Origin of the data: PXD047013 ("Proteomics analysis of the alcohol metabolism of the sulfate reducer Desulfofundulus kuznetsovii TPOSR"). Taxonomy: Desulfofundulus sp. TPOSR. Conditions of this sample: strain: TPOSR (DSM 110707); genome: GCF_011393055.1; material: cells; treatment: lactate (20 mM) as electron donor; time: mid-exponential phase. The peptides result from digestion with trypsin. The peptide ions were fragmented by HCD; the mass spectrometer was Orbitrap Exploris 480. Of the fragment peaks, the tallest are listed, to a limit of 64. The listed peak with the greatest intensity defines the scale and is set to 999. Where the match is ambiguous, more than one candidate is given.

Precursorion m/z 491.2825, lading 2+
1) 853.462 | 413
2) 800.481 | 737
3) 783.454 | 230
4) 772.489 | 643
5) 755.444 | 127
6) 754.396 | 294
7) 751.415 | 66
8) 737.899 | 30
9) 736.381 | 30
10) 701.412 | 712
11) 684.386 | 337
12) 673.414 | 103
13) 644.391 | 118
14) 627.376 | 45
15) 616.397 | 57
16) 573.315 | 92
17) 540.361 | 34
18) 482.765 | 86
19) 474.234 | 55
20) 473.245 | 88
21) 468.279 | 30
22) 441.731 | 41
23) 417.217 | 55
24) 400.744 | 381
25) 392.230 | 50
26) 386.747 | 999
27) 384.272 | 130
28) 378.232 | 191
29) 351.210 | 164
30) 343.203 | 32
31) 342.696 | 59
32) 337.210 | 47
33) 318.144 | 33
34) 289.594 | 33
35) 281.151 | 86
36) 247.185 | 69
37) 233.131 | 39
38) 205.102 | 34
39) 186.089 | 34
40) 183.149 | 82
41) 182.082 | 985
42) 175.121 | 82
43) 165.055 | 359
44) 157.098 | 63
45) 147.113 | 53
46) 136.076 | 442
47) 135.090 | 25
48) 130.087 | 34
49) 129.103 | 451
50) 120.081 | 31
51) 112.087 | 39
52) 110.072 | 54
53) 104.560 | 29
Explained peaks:
182.082	y_1
281.151	y_2
754.396	y_6
853.462	y_7
384.272	b_3
644.391	b_5
701.412	b_6
351.210	b_6^2
800.481	b_7
400.744	b_7^2
684.386	b_6-NH3
342.696	b_6-NH3^2
783.454	b_7-NH3
392.230	b_7-NH3^2
616.397	a_5
673.414	a_6
772.489	a_7
482.765	parent-NH3^2
129.103	int GV-CO
157.098	int GV
318.144	int PYG
417.217	int PYGV
112.087	imm R-NH3
136.076	imm Y
Proposed peptide: KVRPYGVY, secure, 99%
Elemental formula: C47H72N12O11 | Intensity explained: 70% | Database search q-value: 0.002 | Source protein: NADH-quinone oxidoreductase subunit D (nuoD, A0A1M6KVT4) | Position in protein: 230-237 | Order taken from the database: P4-Y5